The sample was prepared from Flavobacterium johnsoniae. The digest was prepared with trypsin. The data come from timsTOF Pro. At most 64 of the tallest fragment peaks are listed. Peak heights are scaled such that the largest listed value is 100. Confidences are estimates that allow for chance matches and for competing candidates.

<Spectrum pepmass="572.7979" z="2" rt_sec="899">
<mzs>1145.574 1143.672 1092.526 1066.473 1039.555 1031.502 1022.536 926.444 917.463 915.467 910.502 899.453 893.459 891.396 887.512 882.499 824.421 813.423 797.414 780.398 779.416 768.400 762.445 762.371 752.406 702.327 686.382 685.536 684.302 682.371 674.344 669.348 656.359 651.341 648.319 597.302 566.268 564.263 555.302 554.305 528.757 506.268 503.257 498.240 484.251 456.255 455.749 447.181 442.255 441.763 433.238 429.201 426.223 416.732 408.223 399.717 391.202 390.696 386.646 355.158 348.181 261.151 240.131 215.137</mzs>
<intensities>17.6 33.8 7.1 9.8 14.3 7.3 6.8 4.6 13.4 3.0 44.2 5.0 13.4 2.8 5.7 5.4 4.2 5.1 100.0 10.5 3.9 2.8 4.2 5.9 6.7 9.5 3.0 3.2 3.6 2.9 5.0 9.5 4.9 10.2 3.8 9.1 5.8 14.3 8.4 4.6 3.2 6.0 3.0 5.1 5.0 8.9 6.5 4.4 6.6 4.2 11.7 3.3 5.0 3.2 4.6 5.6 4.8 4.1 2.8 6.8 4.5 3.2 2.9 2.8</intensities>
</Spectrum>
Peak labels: 348.181 [y3 +IES]; 702.327 [y6 +PEQ]; 917.463 [y8 +SK]; 1031.502 [y9 +N]; 669.348 [b6]; 797.414 [b7 +Q]; 910.502 [b8 +I]; 455.749 [b8^2+]; 1039.555 [b9 +E]; 899.453 [y8-H2O]; 651.341 [b6-H2O]; 779.416 [b7-H2O]; 780.398 [b7-NH3]; 390.696 [b7-NH3^2+]; 893.459 [b8-NH3]
Proposed sequence: LNSKPEQIES
Confidence: very high, 99%
Calculated monoisotopic mass: 1143.5772 Da | Precursor mass error: +3.6 ppm | Intensity explained: 46% | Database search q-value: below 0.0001 | Protein: Sodium/hydrogen exchanger (Fjoh_2630, A5FGL0) | Protein positions: 414-423 | Precursor neutral mass: 1143.581 Da